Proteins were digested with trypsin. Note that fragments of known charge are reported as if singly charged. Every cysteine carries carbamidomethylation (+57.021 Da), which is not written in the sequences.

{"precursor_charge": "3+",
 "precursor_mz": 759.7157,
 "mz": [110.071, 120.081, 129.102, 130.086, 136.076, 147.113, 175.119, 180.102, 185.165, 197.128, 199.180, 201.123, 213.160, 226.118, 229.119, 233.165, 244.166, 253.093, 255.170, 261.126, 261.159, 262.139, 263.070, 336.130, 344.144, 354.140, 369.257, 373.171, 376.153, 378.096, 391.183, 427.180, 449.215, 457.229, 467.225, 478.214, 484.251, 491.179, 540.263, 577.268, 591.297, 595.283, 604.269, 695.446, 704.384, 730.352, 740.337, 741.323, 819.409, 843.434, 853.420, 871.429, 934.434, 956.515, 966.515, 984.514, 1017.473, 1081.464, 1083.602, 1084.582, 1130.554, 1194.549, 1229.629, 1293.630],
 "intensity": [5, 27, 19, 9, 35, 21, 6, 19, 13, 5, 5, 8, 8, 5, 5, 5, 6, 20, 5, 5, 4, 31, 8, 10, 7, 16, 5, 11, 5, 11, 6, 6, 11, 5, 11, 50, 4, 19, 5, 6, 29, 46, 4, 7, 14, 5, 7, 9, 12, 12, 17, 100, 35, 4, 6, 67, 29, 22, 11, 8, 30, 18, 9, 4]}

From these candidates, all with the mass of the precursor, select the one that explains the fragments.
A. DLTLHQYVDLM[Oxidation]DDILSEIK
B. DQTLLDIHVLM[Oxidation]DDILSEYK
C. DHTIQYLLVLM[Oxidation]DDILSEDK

C, i.e. DHTIQYLLVLM[Oxidation]DDILSEDK. Totals of matched b and y ions: 4 for A, 1 for B and 17 for C.

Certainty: high
Assigned peaks: 147.113: y1 +K | 262.139: y2 +D | 391.183: y3 +E | 478.214: y4 +S | 591.297: y5 +L | 704.384: y6 +I | 819.409: y7 +D | 934.434: y8 +D | 1081.464: y9 +M[Oxidation] | 1194.549: y10 +L | 1293.630: y11 +V | 253.093: b2 +DH | 354.140: b3 +T | 467.225: b4 +I | 595.283: b5 +Q | 871.429: b7 +YL | 984.514: b8 +L | 129.102: y1-H2O | 130.086: y1-NH3 | 373.171: y3-H2O | 1017.473: y9-CH4SO | 1130.554: y10-CH4SO | 1229.629: y11-CH4SO | 336.130: b3-H2O | 449.215: b4-H2O | 577.268: b5-H2O | 740.337: b6-H2O | 741.323: b6-NH3 | 853.420: b7-H2O | 484.251: b8-NH3++ | 843.434: a7 | 956.515: a8 | 185.165: internal LV-CO | 201.123: internal LS | 213.160: internal LV | 229.119: internal DI | 261.126: internal LM[Oxidation] | 263.070: internal M[Oxidation]D | 344.144: internal DDI | 376.153: internal LM[Oxidation]D | 378.096: internal M[Oxidation]DD | 457.229: internal DDIL | 491.179: internal LM[Oxidation]DD | 110.071: H immonium | 136.076: Y immonium